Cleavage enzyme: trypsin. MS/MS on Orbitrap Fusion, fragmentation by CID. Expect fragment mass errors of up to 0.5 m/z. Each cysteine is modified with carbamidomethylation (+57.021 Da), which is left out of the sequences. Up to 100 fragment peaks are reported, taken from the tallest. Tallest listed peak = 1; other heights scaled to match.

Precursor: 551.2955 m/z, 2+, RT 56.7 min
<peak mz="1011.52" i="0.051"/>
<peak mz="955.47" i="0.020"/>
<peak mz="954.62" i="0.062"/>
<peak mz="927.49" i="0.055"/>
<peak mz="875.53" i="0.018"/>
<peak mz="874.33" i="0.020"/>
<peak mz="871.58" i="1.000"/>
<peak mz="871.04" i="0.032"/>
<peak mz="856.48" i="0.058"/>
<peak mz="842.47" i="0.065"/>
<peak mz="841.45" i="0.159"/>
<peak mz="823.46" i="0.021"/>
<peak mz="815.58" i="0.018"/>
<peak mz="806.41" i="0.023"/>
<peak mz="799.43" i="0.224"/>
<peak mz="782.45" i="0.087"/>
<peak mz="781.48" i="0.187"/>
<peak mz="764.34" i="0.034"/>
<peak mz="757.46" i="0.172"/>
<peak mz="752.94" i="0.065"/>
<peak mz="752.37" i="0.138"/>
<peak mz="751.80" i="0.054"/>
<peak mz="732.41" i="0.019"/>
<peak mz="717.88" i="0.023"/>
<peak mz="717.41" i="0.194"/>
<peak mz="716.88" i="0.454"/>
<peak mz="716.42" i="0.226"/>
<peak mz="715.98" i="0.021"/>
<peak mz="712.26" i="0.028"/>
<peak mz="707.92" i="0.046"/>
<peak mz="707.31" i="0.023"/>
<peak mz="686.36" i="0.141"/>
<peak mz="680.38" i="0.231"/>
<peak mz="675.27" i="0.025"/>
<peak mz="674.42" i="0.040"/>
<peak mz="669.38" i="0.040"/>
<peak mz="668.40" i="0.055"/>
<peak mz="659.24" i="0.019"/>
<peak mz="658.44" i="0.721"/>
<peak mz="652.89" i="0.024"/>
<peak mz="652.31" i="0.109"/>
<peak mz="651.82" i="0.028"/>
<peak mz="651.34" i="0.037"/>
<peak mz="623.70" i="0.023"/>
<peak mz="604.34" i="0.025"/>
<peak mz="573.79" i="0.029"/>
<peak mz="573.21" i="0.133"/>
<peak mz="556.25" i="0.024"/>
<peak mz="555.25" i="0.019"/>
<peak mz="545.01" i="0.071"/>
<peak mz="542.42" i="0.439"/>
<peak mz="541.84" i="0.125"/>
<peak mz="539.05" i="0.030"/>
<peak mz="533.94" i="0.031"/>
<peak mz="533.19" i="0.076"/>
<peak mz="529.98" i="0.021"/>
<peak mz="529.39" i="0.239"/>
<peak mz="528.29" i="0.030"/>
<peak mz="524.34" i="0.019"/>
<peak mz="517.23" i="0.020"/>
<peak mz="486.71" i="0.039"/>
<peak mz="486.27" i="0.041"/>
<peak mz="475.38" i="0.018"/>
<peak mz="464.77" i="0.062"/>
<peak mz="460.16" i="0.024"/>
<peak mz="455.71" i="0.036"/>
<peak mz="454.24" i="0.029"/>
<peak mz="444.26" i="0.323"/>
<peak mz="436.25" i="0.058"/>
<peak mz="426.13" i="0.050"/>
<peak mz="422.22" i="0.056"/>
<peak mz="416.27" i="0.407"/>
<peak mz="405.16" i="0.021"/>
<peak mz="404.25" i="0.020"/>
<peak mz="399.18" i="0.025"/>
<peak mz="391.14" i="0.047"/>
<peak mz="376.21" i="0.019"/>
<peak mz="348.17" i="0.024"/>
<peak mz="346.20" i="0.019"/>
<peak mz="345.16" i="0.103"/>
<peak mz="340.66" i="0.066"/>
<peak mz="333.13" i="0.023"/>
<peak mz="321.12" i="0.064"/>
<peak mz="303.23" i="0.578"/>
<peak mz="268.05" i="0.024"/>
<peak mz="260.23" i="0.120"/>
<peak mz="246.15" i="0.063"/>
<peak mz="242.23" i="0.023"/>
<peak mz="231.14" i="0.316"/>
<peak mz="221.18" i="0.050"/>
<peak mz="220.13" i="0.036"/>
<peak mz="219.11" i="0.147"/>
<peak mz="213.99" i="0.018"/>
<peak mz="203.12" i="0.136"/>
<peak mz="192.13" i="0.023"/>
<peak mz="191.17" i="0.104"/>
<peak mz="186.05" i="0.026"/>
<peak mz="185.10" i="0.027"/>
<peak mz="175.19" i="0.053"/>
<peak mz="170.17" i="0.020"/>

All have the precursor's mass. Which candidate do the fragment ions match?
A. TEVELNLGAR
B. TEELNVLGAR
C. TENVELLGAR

The answer is C, TENVELLGAR. Looking at matched b and y ions, we get 12 for A, 11 for B and 17 for C.

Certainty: 0.99
Assigned peaks:
871.58 y8+
658.44 y6+
303.23 y3+
542.42 precursor-H2O++
416.27 y4+
444.26 b4+
231.14 b2+
529.39 y5+
799.43 b7+
781.48 b7-H2O+
757.46 y7+
686.36 b6+
203.12 a2+
573.21 b5+
345.16 b3+
246.15 y2+
856.48 b8+
927.49 b9+
668.40 b6-H2O+
175.19 y1+
556.25 b5-NH3+
555.25 b5-H2O+